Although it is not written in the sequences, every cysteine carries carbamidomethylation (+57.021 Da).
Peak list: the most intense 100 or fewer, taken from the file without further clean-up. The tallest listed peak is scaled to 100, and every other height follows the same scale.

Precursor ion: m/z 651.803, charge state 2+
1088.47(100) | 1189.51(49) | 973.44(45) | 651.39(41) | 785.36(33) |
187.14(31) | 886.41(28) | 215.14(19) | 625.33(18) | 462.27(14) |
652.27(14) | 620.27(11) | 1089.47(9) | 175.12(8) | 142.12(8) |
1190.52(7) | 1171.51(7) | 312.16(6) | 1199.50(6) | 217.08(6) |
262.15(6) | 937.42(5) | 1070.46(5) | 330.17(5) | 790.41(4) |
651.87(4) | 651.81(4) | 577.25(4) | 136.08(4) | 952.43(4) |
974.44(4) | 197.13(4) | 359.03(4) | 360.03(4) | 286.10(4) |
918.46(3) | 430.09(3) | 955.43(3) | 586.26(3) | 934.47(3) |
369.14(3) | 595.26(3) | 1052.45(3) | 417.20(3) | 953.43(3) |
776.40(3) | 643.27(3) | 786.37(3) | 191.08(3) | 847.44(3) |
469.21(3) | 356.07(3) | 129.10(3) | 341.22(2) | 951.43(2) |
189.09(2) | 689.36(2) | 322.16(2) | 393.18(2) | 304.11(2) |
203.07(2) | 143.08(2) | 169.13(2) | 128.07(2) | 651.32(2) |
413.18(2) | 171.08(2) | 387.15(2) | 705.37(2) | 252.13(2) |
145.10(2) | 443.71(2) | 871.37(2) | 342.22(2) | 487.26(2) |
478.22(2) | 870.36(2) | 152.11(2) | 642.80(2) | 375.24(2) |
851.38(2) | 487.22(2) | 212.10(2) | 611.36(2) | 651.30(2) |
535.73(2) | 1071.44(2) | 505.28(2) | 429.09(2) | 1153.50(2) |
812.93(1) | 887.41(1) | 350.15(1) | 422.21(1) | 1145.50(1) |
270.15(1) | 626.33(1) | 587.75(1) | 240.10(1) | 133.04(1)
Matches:
* ITDSTCYSLSR (0.99)
Formula: C53H87N15O21S; Matched intensity: 69%; Bonds covered: 10 of 10; Protein match: F-box/LRR-repeat protein 2 (FBXL2, Q9UKC9); Organism: Homo sapiens
Fragment annotation: 175.12 y1+ | 262.15 y2+ | 375.24 y3+ | 462.27 y4+ | 625.33 y5+ | 785.36 y6+ | 393.18 y6++ | 886.41 y7+ | 443.71 y7++ | 973.44 y8+ | 487.22 y8++ | 1088.47 y9+ | 1189.51 y10+ | 595.26 y10++ | 215.14 b2+ | 330.17 b3+ | 417.20 b4+ | 955.43 y8-H2O+ | 478.22 y8-H2O++ | 1070.46 y9-H2O+ | 1071.44 y9-NH3+ | 535.73 y9-H2O++ | 1171.51 y10-H2O+ | 586.26 y10-H2O++ | 197.13 b2-H2O+ | 312.16 b3-H2O+ | 187.14 a2+ | 642.80 p-H2O++ | 651.81 p++ | 171.08 int ST-H2O | 189.09 int ST | 203.07 int DS | 217.08 int TD | 286.10 int TDS-H2O | 304.11 int TDS | 133.04 C(cam) immonium | 136.08 Y immonium | 626.33 y5+ isotope | 786.37 y6+ isotope | 887.41 y7+ isotope | 974.44 y8+ isotope | 1089.47 y9+ isotope | 1190.52 y10+ isotope

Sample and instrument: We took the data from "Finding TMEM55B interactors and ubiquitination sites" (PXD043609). organism=Homo sapiens. Sample conditions: strain: U2OS; material: cells; genotype: overexpression of TMEM55B-GFP; extract: GFP immunoprecipitation, gel bands. Digest: trypsin. Fragmentation by HCD; spectra measured on Orbitrap Fusion Lumos.